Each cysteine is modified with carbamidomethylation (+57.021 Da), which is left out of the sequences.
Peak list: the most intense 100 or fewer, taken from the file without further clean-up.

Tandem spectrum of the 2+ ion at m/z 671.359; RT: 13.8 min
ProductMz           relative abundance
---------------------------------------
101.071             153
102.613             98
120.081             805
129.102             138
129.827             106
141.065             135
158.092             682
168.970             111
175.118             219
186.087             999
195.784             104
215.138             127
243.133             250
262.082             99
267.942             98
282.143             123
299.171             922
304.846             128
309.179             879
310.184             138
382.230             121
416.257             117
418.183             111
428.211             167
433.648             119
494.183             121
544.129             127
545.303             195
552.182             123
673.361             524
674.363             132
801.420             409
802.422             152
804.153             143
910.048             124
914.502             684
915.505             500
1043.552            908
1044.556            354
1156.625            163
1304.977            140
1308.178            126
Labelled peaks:
175.118 → y1+
416.257 → y3+
545.303 → y4+
673.361 → y5+
801.420 → y6+
914.502 → y7+
1043.552 → y8+
1156.625 → y9+
186.087 → b2+
299.171 → b3+
428.211 → b4+
282.143 → b3-NH3+
158.092 → a2+
215.138 → internal-LE-CO
243.133 → internal-LE
101.071 → imm. Q
674.363 → y5+ iso1
802.422 → y6+ iso1
915.505 → y7+ iso1
1044.556 → y8+ iso1
Shortlist: {"NALELQQEIQR": "confident, 99%"}
Modifications: none; Formula: C56H96N18O20; Monoisotopic mass: 1340.7048 Da; Intensity explained: 66%; Protein match: DNA polymerase I (polA, A0A438PY40); Measured neutral mass: 1340.703 Da

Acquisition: Peptides were produced with trypsin as the protease.